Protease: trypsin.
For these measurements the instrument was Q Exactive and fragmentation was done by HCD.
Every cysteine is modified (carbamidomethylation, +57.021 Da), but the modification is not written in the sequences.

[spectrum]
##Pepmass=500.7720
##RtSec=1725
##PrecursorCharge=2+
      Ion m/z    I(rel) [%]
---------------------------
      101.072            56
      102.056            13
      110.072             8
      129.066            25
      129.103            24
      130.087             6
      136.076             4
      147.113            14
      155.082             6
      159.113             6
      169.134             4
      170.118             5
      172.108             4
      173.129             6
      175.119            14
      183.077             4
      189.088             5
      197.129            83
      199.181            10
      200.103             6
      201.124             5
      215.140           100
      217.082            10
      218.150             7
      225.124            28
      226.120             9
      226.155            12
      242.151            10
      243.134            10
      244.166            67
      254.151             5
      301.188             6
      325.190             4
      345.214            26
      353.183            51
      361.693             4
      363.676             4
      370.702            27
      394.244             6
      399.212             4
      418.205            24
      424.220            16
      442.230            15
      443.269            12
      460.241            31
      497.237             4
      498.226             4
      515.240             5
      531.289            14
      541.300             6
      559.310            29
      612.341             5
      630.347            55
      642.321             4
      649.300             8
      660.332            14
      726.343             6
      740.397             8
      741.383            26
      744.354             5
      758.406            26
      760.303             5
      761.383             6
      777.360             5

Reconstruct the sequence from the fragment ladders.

Precursor m/z 500.7720 at 2+ works out to 999.529 Da neutral mass.

Reading from the C-terminal end, the y series starts at water plus a proton (19.018):
y1 147.113: +128.095 = K
y2 244.166: +97.053 = P
y3 345.214: +101.048 = T
y4 460.241: +115.027 = D
y5 559.310: +99.069 = V
y6 630.347: +71.037 = A
y7 758.406: +128.059 = Q
Mass difference, last y ion to MH+: 242.13 = maybe E + L/I, or K + N; order not shown

b fragments, read from the N-terminus, starting with one proton (1.007):
b2 243.134: +242.127 = maybe E + L/I, or K + N; order not shown
b4 442.230: +199.096 = maybe A + Q; order not shown
b5 541.300: +99.070 = V

Partial sequence: [gap 242.127]QAVDTPK.

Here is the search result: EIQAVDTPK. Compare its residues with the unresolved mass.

242.127: EI, 242.127 by calculation
Peptide mass: 999.524 Da (calculated).

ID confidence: secure
What each peak is: [(101.072, "imm. Q"), (102.056, "a1"), (129.103, "y1-H2O"), (130.087, "y1-NH3"), (147.113, "y1"), (172.108, "internal QA-CO"), (189.088, "internal DT-CO"), (200.103, "internal QA"), (215.140, "a2"), (217.082, "internal DT"), (225.124, "b2-H2O"), (226.155, "y2-H2O"), (242.151, "internal IQ"), (243.134, "b2"), (244.166, "y2"), (345.214, "y3"), (353.183, "b3-H2O"), (370.702, "y7-H2O^2"), (424.220, "b4-H2O"), (442.230, "b4"), (460.241, "y4"), (541.300, "b5"), (559.310, "y5"), (612.341, "y6-H2O"), (630.347, "y6"), (740.397, "y7-H2O"), (741.383, "y7-NH3"), (758.406, "y7")]